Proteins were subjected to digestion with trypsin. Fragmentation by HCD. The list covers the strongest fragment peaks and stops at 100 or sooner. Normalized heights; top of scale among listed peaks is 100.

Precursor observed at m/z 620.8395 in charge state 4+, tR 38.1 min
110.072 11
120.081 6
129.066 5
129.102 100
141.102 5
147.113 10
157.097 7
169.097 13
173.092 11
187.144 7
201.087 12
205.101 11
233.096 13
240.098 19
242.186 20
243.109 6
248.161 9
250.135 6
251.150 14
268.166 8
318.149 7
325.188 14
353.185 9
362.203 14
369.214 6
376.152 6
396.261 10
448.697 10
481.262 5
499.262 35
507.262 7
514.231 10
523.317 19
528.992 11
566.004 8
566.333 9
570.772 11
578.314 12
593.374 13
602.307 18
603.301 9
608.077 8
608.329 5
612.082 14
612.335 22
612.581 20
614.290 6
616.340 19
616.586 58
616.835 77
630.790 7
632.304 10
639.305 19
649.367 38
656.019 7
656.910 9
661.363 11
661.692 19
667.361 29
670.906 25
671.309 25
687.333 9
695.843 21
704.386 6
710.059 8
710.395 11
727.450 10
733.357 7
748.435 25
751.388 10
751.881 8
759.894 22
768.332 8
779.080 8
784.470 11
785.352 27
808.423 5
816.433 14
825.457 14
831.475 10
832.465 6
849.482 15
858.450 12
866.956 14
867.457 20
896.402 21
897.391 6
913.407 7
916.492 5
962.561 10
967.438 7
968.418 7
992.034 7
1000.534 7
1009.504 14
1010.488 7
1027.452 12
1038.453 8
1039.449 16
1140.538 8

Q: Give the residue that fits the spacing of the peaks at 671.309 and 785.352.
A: Delta = 114.043; match: asparagine (N) (residue mass 114.043).

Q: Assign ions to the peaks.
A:
  147.113 y_1
  248.161 y_2
  362.203 y_3
  499.262 y_4
  250.135 y_4^2+
  614.290 y_5
  671.309 y_6
  785.352 y_7
  913.407 y_8
  1027.452 y_9
  514.231 y_9^2+
  1140.538 y_10
  570.772 y_10^2+
  639.305 y_11^2+
  695.843 y_12^2+
  759.894 y_13^2+
  816.433 y_14^2+
  866.956 y_15^2+
  578.314 y_15^3+
  916.492 y_16^2+
  1000.534 y_18^2+
  667.361 y_18^3+
  710.059 y_19^3+
  240.098 b_2
  353.185 b_3
  649.367 b_6
  325.188 b_6^2+
  748.435 b_7
  849.482 b_8
  962.561 b_9
  670.906 b_12^2+
  727.450 b_13^2+
  784.470 b_14^2+
  523.317 b_14^3+
  566.004 b_15^3+
  661.363 b_18^3+
  129.102 y_1-H2O
  173.092 y_3-NH3^2+
  768.332 y_7-NH3
  448.697 y_8-NH3^2+
  630.790 y_11-NH3^2+
  687.333 y_12-NH3^2+
  751.388 y_13-NH3^2+
  858.450 y_15-NH3^2+
  992.034 y_18-NH3^2+
  831.475 b_8-H2O
  832.465 b_8-NH3
  593.374 b_11-H2O^2+
  616.340 precursor-H2O^4+
  616.586 precursor-NH3^4+
  141.102 int(PA-CO)
  169.097 int(PA)
  242.186 int(IK)
  243.109 int(NQ)
  251.150 int(LH)
  268.166 int(PAV)
  369.214 int(PAVT)
  396.261 int(KPAV)
  110.072 imm. H
  566.333 b_15^3+ 13C
  616.835 precursor-NH3^4+ 13C
  661.692 b_18^3+ 13C
  710.395 y_19^3+ 13C
  867.457 y_15^2+ 13C

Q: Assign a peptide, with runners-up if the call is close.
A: (-17.03)-QQIKPAVTIKLHLNQNGDHNTK [0.99]